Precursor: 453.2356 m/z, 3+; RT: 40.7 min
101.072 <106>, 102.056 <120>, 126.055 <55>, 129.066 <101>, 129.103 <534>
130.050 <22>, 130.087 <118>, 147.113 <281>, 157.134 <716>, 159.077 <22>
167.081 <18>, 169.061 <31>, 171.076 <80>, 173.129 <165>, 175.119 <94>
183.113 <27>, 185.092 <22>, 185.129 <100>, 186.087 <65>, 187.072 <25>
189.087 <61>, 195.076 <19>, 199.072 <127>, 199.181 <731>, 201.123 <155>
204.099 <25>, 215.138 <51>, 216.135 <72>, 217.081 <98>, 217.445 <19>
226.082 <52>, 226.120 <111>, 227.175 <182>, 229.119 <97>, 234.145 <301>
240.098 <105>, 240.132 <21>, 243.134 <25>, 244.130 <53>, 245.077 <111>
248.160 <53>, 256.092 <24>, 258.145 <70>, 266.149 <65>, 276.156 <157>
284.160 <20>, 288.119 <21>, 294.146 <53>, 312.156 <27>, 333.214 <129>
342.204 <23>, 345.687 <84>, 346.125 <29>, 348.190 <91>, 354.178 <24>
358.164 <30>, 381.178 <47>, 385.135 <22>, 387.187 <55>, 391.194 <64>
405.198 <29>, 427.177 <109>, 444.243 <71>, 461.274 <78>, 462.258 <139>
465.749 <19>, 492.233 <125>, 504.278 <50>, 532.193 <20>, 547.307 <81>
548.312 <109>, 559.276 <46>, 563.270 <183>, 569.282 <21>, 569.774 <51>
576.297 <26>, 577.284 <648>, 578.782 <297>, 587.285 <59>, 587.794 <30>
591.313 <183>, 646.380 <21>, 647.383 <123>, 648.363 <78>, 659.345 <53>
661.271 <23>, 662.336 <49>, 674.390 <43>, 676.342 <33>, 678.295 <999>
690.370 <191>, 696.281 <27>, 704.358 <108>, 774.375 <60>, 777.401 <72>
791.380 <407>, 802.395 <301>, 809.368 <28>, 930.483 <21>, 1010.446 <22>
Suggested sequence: AIQDKPEDISNK - 98%
Modified residues: none; Formula: C57H96N16O22; Intensity explained: 27%; Backbone bonds with an ion: 7 of 11; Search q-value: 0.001; Protein match: non-specific serine/threonine protein kinase (SLK, E1BQV7); Residues: 661-672; Measured neutral mass: 1356.685 Da
What each peak is:
157.134,a_2
129.103,y_1-H2O
802.395,y_7
578.782,y_10-NH3²⁺
147.113,y_1
102.056,immonium E
130.087,y_1-NH3
101.072,immonium Q
185.129,b_2
348.190,y_3
461.274,y_4
444.243,y_4-NH3
587.285,y_10²⁺
244.130,y_2-NH3
559.276,y_5-NH3
358.164,internal EDI
576.297,y_5
930.483,y_8
465.749,y_8²⁺

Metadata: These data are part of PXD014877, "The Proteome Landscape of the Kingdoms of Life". Conditions of this sample: organism: Gallus gallus; fraction: high-pH fraction 7. Digestion enzyme: trypsin. The mass spectrometer used was Q Exactive, with HCD as the fragmentation method.